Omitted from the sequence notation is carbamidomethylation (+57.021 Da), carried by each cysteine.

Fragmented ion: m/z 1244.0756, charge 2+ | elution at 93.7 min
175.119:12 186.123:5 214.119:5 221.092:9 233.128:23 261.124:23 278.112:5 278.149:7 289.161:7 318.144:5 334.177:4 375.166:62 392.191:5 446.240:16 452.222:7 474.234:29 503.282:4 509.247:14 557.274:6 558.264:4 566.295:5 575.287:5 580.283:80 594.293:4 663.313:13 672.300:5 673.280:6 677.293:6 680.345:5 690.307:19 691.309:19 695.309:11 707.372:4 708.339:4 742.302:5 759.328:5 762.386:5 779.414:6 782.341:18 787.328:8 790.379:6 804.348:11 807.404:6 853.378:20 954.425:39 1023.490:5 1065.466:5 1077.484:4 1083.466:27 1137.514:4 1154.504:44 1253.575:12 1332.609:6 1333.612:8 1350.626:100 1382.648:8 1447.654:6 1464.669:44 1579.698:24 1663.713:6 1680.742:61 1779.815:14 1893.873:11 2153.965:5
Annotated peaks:
- 1350.63: y13
- 580.28: y5
- 375.17: internal PYN
- 1680.74: y16
- 1154.50: y11
- 1464.67: y14
- 954.43: y9
- 474.23: internal PYNV
- 1083.47: y10
- 1579.70: y15
- 233.13: internal PY-CO
- 261.12: internal PY
- 853.38: y8
- 691.31: b6-NH3
- 690.31: internal PYNVTD
- 782.34: y7
- 1779.82: y17
- 509.25: y4
- 1253.58: y12
- 175.12: y1
- 695.31: y6
- 1893.87: y18
- 221.09: b2
- 1333.61: y13-NH3
- 289.16: y2
- 452.22: y3
- 1447.65: y14-NH3
- 1663.71: y16-NH3
- 677.29: y6-H2O
- 1332.61: y13-H2O
- 807.40: b7
- 790.38: b7-NH3
- 2153.97: y20
- 186.12: internal NV-CO
- 214.12: internal NV
- 1065.47: y10-H2O
- 278.11: internal YN
- 566.30: a5
- 708.34: b6
- 594.29: b5
- 1137.51: b10
- 334.18: b3
- 1077.48: y20^2
Top candidate: YGLPYNVTDNPVAETASDAGYNR [0.99]
Error: +0.7 ppm; Explained intensity: 86%; Bond coverage: 20 of 22; Observed mass: 2486.137 Da

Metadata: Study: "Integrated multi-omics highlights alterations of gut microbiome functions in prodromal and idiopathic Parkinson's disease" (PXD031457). Cleaved with trypsin. Note that the instrument was Q Exactive HF.